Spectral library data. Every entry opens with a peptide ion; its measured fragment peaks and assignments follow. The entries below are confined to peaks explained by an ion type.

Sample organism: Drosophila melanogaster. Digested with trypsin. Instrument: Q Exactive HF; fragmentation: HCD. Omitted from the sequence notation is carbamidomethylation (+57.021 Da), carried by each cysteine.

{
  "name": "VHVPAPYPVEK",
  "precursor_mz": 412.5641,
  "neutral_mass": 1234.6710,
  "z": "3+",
  "peaks": [[504.293, 1000, "b5"], [472.277, 940, "y4"], [336.203, 893, "b3"], [237.135, 509, "b2"], [258.145, 383, "y2-H2O"], [276.155, 344, "y2"], [169.134, 275, "internal VP-CO"], [136.076, 247, "immonium Y"], [233.129, 225, "internal PY-CO"], [197.129, 218, "internal VP"], [129.102, 194, "y1-H2O"], [236.642, 194, "y4++"], [147.113, 184, "y1"], [326.170, 178, "internal PVE"], [375.223, 148, "y3"], [110.072, 115, "immonium H"], [635.346, 113, "y5"], [261.124, 109, "internal PY"], [130.087, 108, "y1-NH3"], [732.394, 94, "y6"], [405.224, 76, "internal HVPA"], [366.701, 73, "y6++"], [301.175, 62, "b6++"], [476.299, 42, "a5"], [268.165, 28, "internal VPA"], [433.256, 27, "b4"], [209.140, 26, "a2"], [601.347, 26, "b6"], [169.099, 24, "internal PA"]]
}
Match confidence: 0.99